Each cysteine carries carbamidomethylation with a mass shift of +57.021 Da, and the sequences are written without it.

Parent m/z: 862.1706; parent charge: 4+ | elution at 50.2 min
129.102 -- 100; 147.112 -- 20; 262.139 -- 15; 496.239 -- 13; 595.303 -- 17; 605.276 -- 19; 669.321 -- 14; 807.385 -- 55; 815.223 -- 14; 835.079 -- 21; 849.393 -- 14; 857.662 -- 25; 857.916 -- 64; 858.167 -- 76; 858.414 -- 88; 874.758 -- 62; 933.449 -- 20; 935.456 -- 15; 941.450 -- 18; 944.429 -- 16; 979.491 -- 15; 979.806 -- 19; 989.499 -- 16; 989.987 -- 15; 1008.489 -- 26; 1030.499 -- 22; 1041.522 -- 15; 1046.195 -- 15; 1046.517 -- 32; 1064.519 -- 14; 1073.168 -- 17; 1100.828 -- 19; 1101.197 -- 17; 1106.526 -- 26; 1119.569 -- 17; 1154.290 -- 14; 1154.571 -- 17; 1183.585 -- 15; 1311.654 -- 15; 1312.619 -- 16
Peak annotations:
147.112	y1+ +K
262.139	y2+ +D
496.239	y4+ +SF
595.303	y5+ +V
807.385	y7+ +PD
1064.519	y9+ +EK
1106.526	y30+++
944.429	b9+
605.276	b11++ +HQ
669.321	b12++ +K
989.499	b18++
129.102	y1-H2O+
1046.517	y9-H2O+
857.662	prec-H2O++++
857.916	prec-NH3++++
858.167	prec-NH3++++ M+1
858.414	prec-NH3++++ M+2
Ranked matches:
#1 KTEGDLQGDHQKEVALDITSSEEKPDVSFDK: 0.90
PTMs: none; Calculated mass: 3444.6533 Da; Precursor error: +0.0 ppm; Backbone bonds with an ion: 11 of 30; Measured neutral mass: 3444.653 Da; Order taken from the database: T2-D9, H10-Q11, E13-I18, T19-E22, E23-K24, P25-D26, S28-F29

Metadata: The sample material stems from Homo sapiens. Sample conditions: extract: whole proteome; method: triplex SILAC (light/medium/heavy), basic reversed-phase fractionation, Q Exactive; silac mix: light lenalidomide 1 uM, medium lenalidomide 10 uM, heavy DMSO; fraction: 15. Proteins were subjected to digestion with trypsin. Ion dissociation was performed by HCD.